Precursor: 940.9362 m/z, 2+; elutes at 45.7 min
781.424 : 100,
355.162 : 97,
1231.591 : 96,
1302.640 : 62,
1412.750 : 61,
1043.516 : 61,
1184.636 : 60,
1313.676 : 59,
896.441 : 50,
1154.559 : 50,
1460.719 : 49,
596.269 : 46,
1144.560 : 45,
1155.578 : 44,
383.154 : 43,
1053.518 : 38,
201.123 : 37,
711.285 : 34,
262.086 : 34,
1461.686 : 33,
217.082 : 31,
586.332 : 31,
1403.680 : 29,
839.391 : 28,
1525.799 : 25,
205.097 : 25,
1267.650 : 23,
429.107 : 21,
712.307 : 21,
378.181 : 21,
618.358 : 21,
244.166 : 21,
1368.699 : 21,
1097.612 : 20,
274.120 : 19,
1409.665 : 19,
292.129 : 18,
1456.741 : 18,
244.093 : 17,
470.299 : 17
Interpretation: GFSEGTASTFDYSLKDR, secure
Intensity explained: 37%
Protein: Intermembrane lipid transfer protein VPS13C (VPS13C, Q709C8)
Neutral mass: 1879.858 Da
Assignments: b2+ (205.097), b3-H2O+ (274.120), b3+ (292.129), y5+ (618.358), y6+ (781.424), y7+ (896.441), y8+ (1043.516), y9+ (1144.560), y10+ (1231.591), y11+ (1302.640), y12+ (1403.680), y13+ (1460.719)

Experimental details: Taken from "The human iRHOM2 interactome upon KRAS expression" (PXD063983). Species: Homo sapiens. Experimental condition: material: cells (anti-HA immunoprecipitate); genotype: HA-iRhom2 wild type; treatment: KRAS G12V expression; medium: DMEM high glucose with 10% FBS; extract: anti-HA pull-down, on-bead tryptic digest. Proteins were subjected to digestion with trypsin. MS2 spectra: HCD, acquired on Q Exactive.